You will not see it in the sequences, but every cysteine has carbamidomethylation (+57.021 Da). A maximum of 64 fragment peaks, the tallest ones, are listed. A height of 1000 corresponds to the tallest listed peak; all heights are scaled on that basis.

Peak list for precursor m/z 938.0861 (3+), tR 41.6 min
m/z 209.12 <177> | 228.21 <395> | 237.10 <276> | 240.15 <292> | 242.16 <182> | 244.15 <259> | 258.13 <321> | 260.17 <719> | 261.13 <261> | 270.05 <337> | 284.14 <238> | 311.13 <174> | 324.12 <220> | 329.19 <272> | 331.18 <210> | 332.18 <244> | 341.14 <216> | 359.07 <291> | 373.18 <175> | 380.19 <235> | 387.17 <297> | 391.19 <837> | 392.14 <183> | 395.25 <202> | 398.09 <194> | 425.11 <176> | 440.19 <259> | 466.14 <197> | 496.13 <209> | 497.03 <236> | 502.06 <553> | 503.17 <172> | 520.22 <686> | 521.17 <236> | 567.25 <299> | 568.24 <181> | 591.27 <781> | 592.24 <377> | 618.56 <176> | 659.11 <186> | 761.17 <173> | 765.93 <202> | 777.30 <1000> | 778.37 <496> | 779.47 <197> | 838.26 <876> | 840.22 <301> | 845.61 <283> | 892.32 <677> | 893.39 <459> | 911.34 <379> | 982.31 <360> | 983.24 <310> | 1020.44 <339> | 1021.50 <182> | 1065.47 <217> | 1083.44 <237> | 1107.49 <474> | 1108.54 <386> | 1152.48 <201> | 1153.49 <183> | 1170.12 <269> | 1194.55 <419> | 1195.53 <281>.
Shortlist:
- AVGTEQTGEHAATYDSSSQDWAEMLK, probability 0.99
Mods: none
Formula: C118H178N32O46S
Calculated mass: 2811.2294 Da
Mass error: +2.5 ppm
Cleavages seen: 12 of 25
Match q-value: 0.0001
Taxon: Bacillus subtilis
Order taken from the database: A1-G3, E5-A12, T13-S16, L25-K26
Assignments:
  228.21 b3
  242.16 y2-H2O
  260.17 y2
  311.13 b4-H2O
  329.19 b4
  373.18 y3-H2O
  391.19 y3
  392.14 y3+i
  440.19 b5-H2O
  520.22 y4
  521.17 y4+i
  591.27 y5
  592.24 y5+i
  777.30 y6
  778.37 y6+i
  892.32 y7
  893.39 y7+i
  1020.44 y8
  1021.50 y8+i
  1107.49 y9
  1108.54 y9+i
  1152.48 b12
  1153.49 b12+i
  1194.55 y10
  1195.53 y10+i

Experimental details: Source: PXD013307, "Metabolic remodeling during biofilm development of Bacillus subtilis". The sample was sourced from Bacillus subtilis subsp. subtilis NCIB 3610 = ATCC 6051 = DSM 10. Recorded for this sample: strain: NCIB 3610; material: pellicle biofilm cells; time: 32 h. The enzyme used for digestion was trypsin. Fragmentation technique: HCD. Fragments were measured at unit resolution, so match them within 0.5 m/z.